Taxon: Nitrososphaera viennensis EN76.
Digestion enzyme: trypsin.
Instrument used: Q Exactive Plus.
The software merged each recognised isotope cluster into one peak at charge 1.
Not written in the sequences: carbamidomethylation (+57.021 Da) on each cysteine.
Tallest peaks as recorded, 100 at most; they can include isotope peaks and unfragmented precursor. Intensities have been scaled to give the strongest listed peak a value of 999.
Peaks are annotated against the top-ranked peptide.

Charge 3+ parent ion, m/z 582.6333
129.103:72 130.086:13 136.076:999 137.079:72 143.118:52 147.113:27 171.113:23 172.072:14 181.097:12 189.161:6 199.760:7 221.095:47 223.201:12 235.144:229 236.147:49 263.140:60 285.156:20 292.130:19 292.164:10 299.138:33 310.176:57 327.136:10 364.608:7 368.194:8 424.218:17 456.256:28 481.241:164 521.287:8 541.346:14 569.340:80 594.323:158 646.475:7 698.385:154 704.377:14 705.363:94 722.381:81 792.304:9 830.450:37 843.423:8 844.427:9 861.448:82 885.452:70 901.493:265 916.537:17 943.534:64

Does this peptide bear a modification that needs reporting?
No modifications to list.

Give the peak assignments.
y1 +K (147.113), y2 +Y (310.176), y3 +N (424.218), y4 +G (481.241), y5 +L (594.323), y6 +Q (722.381), y7 +Y (885.452), b5 (456.256), b6 +I (569.340), b7 +E (698.385), b8 +Y (861.448), y1-H2O (129.103), y1-NH3 (130.086), y2-H2O (292.164), y6-NH3 (705.363), b8-NH3 (844.427), a6 (541.346), int. GI-CO (143.118), int. GI (171.113), int. NG (172.072), int. LGN (285.156), int. YQ (292.130), int. YY-CO (299.138), int. YY (327.136), Y immonium (136.076), Y immonium isotope (137.079)

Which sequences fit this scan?
KNGVGIEYYQLGNYK
Estimated confidence: 99%

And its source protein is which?
DUF1428 domain-containing protein (NVIE_014490, A0A060HK66), residues 50 to 64.

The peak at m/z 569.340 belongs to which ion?
At m/z 569.340: b6, corresponding to the first 6 residues (KNGVGI), charge 1+.

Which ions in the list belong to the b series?
b5, b6, b7 and b8.